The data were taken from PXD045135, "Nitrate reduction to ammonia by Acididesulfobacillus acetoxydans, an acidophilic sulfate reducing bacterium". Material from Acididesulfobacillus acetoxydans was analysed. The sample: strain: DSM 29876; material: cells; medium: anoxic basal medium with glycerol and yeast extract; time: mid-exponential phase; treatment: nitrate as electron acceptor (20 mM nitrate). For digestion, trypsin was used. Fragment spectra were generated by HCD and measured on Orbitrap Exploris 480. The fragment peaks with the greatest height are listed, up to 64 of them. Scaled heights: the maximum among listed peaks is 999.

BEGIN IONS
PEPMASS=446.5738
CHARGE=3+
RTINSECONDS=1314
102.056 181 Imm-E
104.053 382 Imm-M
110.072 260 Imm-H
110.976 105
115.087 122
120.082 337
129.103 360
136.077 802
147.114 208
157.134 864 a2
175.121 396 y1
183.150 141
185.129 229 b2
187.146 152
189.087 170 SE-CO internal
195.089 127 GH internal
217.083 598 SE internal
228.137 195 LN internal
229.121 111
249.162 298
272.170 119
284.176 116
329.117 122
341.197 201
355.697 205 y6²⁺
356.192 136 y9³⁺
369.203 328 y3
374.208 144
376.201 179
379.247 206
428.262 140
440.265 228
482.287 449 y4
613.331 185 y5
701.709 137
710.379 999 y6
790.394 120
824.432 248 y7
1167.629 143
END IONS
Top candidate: ALSELNPMLGHR
Certainty: very high, 99%
Modified residues: none
Monoisotopic mass: 1336.6922 Da
Matched intensity: 57%
Backbone bonds with an ion: 8 of 11
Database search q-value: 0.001
Source protein: Pyruvate, phosphate dikinase (DEACI_1288, A0A8S0X7P4)
Residues: 658-669
Measured neutral mass: 1336.700 Da
Stretches of unproven order: A1-L2, E4-L5, G10-H11